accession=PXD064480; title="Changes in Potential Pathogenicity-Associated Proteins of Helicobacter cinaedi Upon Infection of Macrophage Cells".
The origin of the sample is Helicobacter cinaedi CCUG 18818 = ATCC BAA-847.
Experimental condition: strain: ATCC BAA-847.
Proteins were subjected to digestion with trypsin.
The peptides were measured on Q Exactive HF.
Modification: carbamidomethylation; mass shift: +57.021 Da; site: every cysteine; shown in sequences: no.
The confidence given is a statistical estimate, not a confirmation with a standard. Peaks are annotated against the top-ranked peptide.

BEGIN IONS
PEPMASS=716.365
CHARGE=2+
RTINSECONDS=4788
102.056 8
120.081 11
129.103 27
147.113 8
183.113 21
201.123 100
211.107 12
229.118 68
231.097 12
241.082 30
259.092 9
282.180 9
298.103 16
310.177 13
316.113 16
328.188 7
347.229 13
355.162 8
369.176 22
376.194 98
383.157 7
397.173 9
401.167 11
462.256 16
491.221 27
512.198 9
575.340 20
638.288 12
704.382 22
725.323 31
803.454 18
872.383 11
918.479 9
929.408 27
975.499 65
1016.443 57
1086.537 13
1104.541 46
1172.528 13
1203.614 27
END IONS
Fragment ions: y1 +K at 147.11, y3 +SI at 347.23, y4 +D at 462.26, y5 +L at 575.34, y6 +E at 704.38, y7 +V at 803.45, y8 +D at 918.48, y9 +G at 975.50, y10 +E at 1104.54, y11 +V at 1203.61, b2 +EV at 229.12, b3 +V at 328.19, b11 at 1172.53, y1-H2O at 129.10, y10-H2O at 1086.54, b2-H2O at 211.11, b3-H2O at 310.18, a1 at 102.06, a2 at 201.12, int. VEGD at 401.17
Best candidate: EVVEGDVELDSIK
Match confidence: 99%
Modified residues: none
Calculated monoisotopic mass: 1430.7141 Da
Share of listed intensity explained: 54%
Bond coverage: 11 of 12
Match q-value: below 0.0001